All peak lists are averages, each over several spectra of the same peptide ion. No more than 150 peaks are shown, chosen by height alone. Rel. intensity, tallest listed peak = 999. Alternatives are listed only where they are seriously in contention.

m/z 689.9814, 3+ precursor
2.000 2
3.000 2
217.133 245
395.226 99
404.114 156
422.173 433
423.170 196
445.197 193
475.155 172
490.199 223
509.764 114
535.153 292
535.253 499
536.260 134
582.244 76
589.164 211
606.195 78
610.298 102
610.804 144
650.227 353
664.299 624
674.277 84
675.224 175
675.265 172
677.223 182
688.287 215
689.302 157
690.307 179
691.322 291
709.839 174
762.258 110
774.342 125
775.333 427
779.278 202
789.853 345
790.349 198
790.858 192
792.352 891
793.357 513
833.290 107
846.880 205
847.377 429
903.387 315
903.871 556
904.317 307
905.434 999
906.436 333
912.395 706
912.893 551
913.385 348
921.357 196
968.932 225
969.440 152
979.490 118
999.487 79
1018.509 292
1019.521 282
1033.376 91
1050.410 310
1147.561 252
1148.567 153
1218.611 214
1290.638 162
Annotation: 422.17 is y3+ +HEH; 535.25 is y4+ +I; 664.30 is y5+ +E; 792.35 is y6+ +Q; 905.43 is y7+ +L; 1018.51 is y8+ +L; 509.76 is y8++; 1147.56 is y9+ +E; 1218.61 is y10+ +A; 709.84 is y12++ +EA; 789.85 is y13++ +C(+57.02); 846.88 is y14++ +N; 912.40 is y15++ +M; 968.93 is y16++ +L; 490.20 is b4+; 650.23 is b5+ +C(+57.02); 779.28 is b6+ +E; 921.36 is b8+ +AA; 1050.41 is b9+ +E; 774.34 is y6-H2O+; 775.33 is y6-NH3+; 903.39 is y15-H2O++; 903.87 is y15-NH3++; 762.26 is b6-NH3+; 833.29 is b7-NH3+; 904.32 is b8-NH3+; 1033.38 is b9-NH3+; 217.13 is a2+; 404.11 is internal-NC(+57.02)E; 475.16 is internal-NC(+57.02)EA; 535.15 is internal-MNC(+57.02)E; 423.17 is y3+ M+1; 536.26 is y4+ M+1; 790.35 is y13++ M+1; 790.86 is y13++ M+2; 793.36 is y6+ M+1; 906.44 is y7+ M+1; 912.89 is y15++ M+1; 913.39 is y15++ M+2; 969.44 is y16++ M+1; 1019.52 is y8+ M+1; 1148.57 is y9+ M+1
Sequence: MLMNC(+57.02)EAAELLQEIHEH
Conf.: 0.99
Next best: -
PTMs: carbamidomethylation on C5; Formula: C86H138N24O29S3; Calculated mass: 2066.9224 Da; Explained intensity: 81%; Backbone bonds with an ion: 14 of 16

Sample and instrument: This sample is of Zea mays origin. Fragment ions were generated by CID.